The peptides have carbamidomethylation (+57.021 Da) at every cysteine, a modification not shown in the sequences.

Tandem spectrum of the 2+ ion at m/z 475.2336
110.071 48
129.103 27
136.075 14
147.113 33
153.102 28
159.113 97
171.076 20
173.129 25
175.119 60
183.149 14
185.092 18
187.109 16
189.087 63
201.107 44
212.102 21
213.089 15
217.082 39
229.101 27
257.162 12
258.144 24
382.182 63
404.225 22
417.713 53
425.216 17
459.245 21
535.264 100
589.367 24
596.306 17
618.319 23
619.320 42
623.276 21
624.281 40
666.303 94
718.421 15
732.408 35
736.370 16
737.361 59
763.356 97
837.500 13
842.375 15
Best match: SVPMMTQR
Estimated probability: 98%
Mods: none | Elemental formula: C38H68N12O12S2 | Error: +0.6 ppm | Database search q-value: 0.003 | Order not shown by the fragments: S1-V2, T6-Q7
What each peak is:
- a2, 159.113
- y1, 175.119
- b2, 187.109
- y6^2, 382.182
- y3, 404.225
- y4, 535.264
- y5, 666.303
- y6, 763.356

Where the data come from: Sample: Bos taurus. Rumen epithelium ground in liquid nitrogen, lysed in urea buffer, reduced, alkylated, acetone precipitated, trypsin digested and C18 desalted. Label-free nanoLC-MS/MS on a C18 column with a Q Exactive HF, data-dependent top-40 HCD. Sample conditions: strain: Holstein; material: rumen epithelium. Protein cleavage by trypsin. Fragmentation: HCD; instrument: Q Exactive HF.